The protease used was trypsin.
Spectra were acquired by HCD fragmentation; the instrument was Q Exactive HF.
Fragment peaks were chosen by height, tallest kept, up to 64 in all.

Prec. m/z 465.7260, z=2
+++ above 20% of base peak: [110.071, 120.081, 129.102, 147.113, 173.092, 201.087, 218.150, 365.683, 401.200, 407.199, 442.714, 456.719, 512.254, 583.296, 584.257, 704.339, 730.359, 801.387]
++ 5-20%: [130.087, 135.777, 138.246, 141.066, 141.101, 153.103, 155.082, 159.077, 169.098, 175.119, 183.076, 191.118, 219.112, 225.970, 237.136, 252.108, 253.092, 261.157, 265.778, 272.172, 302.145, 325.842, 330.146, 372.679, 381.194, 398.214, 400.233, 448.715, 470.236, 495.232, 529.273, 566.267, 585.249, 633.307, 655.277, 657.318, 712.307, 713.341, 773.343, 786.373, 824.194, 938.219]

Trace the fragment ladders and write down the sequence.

The precursor, m/z 465.7260 with charge state 2+, has neutral mass 929.437 Da.

y-ion series, C-terminus onward, starting at 19.018 (water plus a proton):
y1 147.113: +128.095 = K
y2 261.157: +114.044 = N
y3 398.214: +137.057 = H
y4 512.254: +114.040 = N
y5 583.296: +71.042 = A
y6 730.359: +147.063 = F
y7 801.387: +71.028 = A
Gap between the last y ion and the whole peptide (MH+): 129.06 = E

The peptide assignment is EAFANHNK, for which the calculated mass is 929.436 Da.

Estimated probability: 99%
Fragment annotation: 110.071: imm H | 120.081: imm F | 129.102: y1-H2O | 130.087: y1-NH3 | 147.113: y1 | 173.092: a2 | 183.076: b2-H2O | 191.118: int AF-CO | 201.087: b2 | 219.112: int AF | 252.108: int NH | 261.157: y2 | 330.146: b3-H2O | 365.683: y6(2+) | 381.194: y3-NH3 | 398.214: y3 | 401.200: y7(2+) | 456.719: prec-H2O(2+) | 495.232: y4-NH3 | 512.254: y4 | 566.267: y5-NH3 | 583.296: y5 | 713.341: y6-NH3 | 730.359: y6 | 801.387: y7